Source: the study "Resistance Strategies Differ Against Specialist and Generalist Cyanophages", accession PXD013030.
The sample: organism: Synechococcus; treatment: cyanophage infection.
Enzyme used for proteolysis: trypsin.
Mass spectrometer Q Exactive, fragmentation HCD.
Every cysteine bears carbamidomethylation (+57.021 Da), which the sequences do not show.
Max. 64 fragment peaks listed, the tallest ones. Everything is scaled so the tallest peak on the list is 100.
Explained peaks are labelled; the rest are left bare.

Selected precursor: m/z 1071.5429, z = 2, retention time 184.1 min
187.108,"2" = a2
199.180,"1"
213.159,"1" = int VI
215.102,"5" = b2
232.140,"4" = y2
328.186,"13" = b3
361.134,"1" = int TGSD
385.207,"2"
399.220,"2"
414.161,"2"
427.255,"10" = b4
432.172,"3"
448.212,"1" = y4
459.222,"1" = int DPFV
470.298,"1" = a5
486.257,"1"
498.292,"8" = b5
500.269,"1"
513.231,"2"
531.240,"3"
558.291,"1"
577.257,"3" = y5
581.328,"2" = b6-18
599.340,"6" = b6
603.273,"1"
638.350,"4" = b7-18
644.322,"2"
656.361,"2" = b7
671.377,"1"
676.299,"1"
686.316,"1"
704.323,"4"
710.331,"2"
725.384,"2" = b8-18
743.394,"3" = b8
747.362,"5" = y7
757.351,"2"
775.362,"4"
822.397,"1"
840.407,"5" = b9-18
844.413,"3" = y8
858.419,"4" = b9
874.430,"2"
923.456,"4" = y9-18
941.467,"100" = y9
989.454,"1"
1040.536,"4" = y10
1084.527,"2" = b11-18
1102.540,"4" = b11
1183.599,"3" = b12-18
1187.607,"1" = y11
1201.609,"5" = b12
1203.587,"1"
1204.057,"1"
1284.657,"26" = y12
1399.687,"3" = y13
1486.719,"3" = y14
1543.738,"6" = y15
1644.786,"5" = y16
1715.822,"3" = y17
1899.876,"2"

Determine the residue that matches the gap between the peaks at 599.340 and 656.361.
With a residue mass of 57.021, glycine (G) matches the gap of 57.021.

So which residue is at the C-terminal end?
Residue: arginine (R).

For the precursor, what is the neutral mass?
M = (m/z − 1.00728) × 2 = 2141.071 Da.

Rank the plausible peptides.
DVIVATGSDPFVPPGIETDGR - 0.99

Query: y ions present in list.
y2, y4, y5, y7, y8, y9, y10, y11, y12, y13, y14, y15, y16 and y17.

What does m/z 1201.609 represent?
The ion at m/z 1201.609 is b12, corresponding to the first 12 residues (DVIVATGSDPFV), charge 1+.